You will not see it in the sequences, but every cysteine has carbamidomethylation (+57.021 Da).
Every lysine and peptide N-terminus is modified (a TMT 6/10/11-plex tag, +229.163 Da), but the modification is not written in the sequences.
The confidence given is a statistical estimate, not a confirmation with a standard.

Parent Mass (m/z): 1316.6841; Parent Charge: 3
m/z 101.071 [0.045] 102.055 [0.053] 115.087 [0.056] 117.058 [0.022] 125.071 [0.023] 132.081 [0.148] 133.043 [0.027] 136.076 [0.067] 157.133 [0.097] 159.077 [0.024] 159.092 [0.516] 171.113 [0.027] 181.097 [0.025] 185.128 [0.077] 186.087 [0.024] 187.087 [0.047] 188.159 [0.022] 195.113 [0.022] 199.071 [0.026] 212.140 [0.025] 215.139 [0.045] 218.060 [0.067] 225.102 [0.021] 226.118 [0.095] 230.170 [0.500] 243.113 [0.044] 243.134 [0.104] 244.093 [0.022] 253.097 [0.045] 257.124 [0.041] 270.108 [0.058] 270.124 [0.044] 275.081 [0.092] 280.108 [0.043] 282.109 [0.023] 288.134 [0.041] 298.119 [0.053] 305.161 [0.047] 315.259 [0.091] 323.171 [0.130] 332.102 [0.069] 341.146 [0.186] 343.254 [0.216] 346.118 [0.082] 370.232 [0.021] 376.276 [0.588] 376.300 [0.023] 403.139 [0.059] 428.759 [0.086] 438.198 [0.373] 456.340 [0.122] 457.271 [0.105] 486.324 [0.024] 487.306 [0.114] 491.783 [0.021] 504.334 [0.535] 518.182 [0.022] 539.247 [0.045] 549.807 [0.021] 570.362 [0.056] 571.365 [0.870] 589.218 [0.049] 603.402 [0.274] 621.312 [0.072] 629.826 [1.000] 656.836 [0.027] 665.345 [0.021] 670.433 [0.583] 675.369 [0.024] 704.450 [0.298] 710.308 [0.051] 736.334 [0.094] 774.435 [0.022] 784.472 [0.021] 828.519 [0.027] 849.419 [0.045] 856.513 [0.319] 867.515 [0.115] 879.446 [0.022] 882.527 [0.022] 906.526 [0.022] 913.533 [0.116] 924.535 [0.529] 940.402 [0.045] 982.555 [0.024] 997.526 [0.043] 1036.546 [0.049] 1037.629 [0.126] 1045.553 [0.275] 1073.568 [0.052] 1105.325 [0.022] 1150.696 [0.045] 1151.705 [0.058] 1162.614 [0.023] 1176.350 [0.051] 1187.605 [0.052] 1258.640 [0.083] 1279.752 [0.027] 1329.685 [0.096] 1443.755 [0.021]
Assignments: 376.276 = y1; 504.334 = y2; 603.402 = y3; 704.450 = y4; 867.515 = y5; 924.535 = y6; 1037.629 = y7; 1150.696 = y8; 1279.752 = y9; 1045.553 = y17²⁺; 343.254 = b1; 456.340 = b2; 571.365 = b3; 670.433 = b4; 856.513 = b5; 913.533 = b6; 1073.568 = b7; 1187.605 = b8; 1258.640 = b9; 1329.685 = b10; 486.324 = y2-H2O; 487.306 = y2-NH3; 906.526 = y6-H2O; 1036.546 = y17-H2O²⁺; 315.259 = a1; 828.519 = a5; 157.133 = int AL-CO; 159.077 = int TG; 171.113 = int LG; 185.128 = int AL; 186.087 = int NA; 195.113 = int PP; 215.139 = int LE-CO; 218.060 = int GC; 226.118 = int PQ; 243.134 = int LE; 244.093 = int QD; 257.124 = int NAA; 270.124 = int WT-H2O; 275.081 = int CN; 288.134 = int WT; 323.171 = int PPQ; 332.102 = int GCN; 341.146 = int PQD; 346.118 = int CNA; 403.139 = int GCNA; 438.198 = int PPQD; 518.182 = int WGCN; 539.247 = int PPQDT; 101.071 = Q immonium; 102.055 = E immonium; 133.043 = C(cam) immonium; 136.076 = Y immonium; 159.092 = W immonium; 230.170 = tag ion; 1151.705 = y8 M+1
Suggested sequence: LLDVWGCNAALEWTPPQDTGNTELLGYTVQK, confident
PTMs: only the fixed ones; Calculated monoisotopic mass: 3947.0181 Da; Explained intensity: 76%; Bond coverage: 20 of 30; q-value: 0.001; Protein match: Myosin-binding protein H (Mybph, P70402); Residues: 281-311

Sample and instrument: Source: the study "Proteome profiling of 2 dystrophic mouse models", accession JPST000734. Sample organism: Mus musculus. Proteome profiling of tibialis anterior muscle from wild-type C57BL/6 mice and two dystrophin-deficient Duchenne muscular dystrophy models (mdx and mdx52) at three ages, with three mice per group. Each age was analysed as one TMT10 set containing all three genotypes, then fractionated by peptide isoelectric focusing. The digesting enzyme was trypsin. Mass spectrometer Q Exactive, fragmentation HCD.